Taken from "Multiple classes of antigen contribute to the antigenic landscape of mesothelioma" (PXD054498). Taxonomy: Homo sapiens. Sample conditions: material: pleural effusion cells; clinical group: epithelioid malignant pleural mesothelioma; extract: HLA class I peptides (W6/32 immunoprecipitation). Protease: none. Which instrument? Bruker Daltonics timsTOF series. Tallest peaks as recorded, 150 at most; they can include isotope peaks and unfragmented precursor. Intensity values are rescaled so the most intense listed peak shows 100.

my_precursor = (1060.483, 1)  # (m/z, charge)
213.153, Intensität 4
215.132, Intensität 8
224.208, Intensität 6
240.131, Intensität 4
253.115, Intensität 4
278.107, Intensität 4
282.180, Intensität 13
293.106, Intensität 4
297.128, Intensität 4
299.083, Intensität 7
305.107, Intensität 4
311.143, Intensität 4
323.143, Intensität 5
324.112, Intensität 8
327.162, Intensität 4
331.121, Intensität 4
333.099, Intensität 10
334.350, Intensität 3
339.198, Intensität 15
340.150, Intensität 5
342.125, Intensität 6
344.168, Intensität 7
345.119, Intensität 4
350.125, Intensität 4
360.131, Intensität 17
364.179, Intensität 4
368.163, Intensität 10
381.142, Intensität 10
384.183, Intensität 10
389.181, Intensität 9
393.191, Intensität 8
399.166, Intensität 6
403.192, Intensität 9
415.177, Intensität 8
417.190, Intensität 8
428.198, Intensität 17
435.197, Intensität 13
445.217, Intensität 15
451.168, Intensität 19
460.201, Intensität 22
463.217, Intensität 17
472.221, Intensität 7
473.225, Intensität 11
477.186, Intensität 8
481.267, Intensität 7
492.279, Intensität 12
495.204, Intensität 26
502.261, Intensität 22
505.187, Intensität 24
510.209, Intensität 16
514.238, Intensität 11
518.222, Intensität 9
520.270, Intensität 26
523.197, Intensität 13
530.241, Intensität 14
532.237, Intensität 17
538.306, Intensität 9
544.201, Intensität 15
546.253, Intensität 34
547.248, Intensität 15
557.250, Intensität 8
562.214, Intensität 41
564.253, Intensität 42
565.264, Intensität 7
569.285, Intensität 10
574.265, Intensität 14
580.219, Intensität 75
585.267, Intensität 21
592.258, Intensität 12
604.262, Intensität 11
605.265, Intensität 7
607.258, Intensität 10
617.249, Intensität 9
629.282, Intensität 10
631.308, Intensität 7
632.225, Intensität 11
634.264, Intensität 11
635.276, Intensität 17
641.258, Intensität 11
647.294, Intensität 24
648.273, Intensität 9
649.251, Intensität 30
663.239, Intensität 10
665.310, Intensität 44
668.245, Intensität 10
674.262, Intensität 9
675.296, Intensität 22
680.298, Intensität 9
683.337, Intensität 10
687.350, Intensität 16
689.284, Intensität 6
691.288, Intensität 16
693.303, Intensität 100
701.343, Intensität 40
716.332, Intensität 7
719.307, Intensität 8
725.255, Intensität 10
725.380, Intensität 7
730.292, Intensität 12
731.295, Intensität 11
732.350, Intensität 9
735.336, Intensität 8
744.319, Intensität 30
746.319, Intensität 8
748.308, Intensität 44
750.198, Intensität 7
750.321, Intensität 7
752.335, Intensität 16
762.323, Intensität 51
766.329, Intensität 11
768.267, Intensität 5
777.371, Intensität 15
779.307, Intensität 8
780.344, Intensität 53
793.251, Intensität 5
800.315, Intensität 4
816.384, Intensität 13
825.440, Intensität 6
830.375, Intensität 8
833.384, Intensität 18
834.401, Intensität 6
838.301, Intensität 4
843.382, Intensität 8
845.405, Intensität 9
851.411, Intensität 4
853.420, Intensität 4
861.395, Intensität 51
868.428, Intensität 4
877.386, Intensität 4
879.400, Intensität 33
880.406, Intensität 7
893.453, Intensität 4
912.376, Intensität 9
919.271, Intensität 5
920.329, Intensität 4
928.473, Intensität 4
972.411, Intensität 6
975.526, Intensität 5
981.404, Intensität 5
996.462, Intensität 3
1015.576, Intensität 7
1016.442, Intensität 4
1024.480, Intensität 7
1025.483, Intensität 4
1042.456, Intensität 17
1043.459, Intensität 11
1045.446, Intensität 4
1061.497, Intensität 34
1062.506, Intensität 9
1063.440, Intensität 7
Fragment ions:
b6 693.303
b5 580.219
b8-18 861.395
b7-18 762.323
a6 665.310
b5-18 562.214
y6 701.343
b8 879.400
a4 495.204
y5-18 520.270
b4-18 505.187
b6-18 675.296
b3 360.131
internal EYGL 463.217
p-18 1042.456
b4 523.197
p-18 isotope 1043.459
y6-18 683.337
y7 830.375
b8 isotope 880.406
y4 481.267
internal EYG 350.125
a8 851.411
Proposed sequence: ETEYGLSVY
Posterior probability: 0.99
Share of listed intensity explained: 33%
Bond coverage: 6 of 8
Protein: DNA replication licensing factor MCM3 (MCM3, P25205)
Location: 185-193
Organism: Homo sapiens